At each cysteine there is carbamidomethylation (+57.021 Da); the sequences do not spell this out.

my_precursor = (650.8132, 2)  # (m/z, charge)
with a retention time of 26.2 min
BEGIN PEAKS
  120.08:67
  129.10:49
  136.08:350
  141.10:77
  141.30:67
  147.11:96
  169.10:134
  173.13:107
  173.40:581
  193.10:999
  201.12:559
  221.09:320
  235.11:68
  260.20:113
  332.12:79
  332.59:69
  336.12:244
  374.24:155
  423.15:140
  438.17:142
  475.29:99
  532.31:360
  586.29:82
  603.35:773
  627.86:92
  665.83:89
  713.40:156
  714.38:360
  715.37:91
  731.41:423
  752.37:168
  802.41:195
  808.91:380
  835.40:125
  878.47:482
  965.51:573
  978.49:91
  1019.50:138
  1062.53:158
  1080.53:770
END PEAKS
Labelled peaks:
ion	m/z
y_1 +K	147.11
y_2 +L	260.20
y_3 +N	374.24
y_4 +T	475.29
y_5 +G	532.31
y_6 +A	603.35
y_7 +Q	731.41
y_8 +F	878.47
y_9 +S	965.51
y_10 +D	1080.53
b_2 +GY	221.09
b_3 +D	336.12
b_4 +S	423.15
y_1-H2O	129.10
y_7-H2O	713.40
y_7-NH3	714.38
y_10-H2O	1062.53
a_2	193.10
SF internal	235.11
F immonium	120.08
Y immonium	136.08
Sequence: GYDSFQAGTNLK, 0.99
Modifications: none; Elemental formula: C57H85N15O20; Calculated mass: 1299.6095 Da; Error: +1.8 ppm; Matched intensity: 67%; Bond coverage: 10 of 11; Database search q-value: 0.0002; Protein match: RNA polymerase sigma factor (sigR, A0A0D8FUK9); Protein positions: 46-57; Species: Ferrimicrobium acidiphilum; Neutral mass: 1299.612 Da

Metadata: Sample origin: Ferrimicrobium acidiphilum DSM 19497. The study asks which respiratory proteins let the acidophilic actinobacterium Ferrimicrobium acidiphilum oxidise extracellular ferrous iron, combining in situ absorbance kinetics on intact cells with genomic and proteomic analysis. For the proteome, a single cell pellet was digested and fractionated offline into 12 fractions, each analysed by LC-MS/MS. Conditions of this sample: run type: fraction series; strain: DSM 19497; material: cells; fraction: basic reverse phase fraction 07. Digested with trypsin. Data were collected with HCD fragmentation on Orbitrap Fusion.